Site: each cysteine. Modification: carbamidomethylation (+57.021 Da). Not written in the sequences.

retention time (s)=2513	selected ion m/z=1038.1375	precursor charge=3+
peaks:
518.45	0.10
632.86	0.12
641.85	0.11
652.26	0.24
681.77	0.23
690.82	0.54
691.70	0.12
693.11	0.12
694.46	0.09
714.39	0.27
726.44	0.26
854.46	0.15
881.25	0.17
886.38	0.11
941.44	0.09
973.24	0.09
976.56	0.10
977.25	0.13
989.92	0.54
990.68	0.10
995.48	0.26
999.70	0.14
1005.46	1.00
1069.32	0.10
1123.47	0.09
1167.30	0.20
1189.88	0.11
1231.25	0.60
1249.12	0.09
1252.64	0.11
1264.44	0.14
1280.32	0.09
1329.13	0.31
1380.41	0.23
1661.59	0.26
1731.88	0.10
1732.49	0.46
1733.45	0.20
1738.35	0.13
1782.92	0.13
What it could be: {"[Gln->pyro-Glu]-QSEQPVKPVGPVMDDAAPEDSAS[Phospho]PVSQQR": "85%", "something else": "15%"}
Calculated mass: 3111.3856 Da
Error: +1.6 ppm
Share of listed intensity explained: 66%
Backbone bonds with an ion: 8 of 28
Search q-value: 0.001
Fragment ions: [(641.85, "y12-H3PO4++"), (652.26, "b6"), (690.82, "y12++"), (714.39, "y6"), (726.44, "y13++"), (854.46, "y8-H3PO4"), (881.25, "y7"), (886.38, "y25+++"), (941.44, "y9-H3PO4"), (976.56, "b9"), (1005.46, "prec-H3PO4+++"), (1069.32, "y20++ or y21-H3PO4++"), (1167.30, "y22++"), (1231.25, "y23++"), (1249.12, "b25-H3PO4++"), (1280.32, "y24++ or y25-H3PO4++"), (1329.13, "y25++"), (1380.41, "y12"), (1661.59, "b16"), (1732.49, "b17"), (1733.45, "b17 13C")]

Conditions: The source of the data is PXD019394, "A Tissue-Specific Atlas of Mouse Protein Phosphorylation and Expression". Sampled organism(s): Mus musculus. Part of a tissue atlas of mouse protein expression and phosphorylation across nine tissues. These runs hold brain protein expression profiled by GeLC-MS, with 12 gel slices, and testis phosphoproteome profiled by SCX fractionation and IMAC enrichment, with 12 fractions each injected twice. Sample conditions: run type: fraction series; material: testis; extract: phosphopeptides, SCX-IMAC enrichment; fraction: 3. The digestion used trypsin. Tandem mass spectra were obtained on LTQ Orbitrap by means of CID fragmentation. Fragment m/z values are accurate only to about 0.5.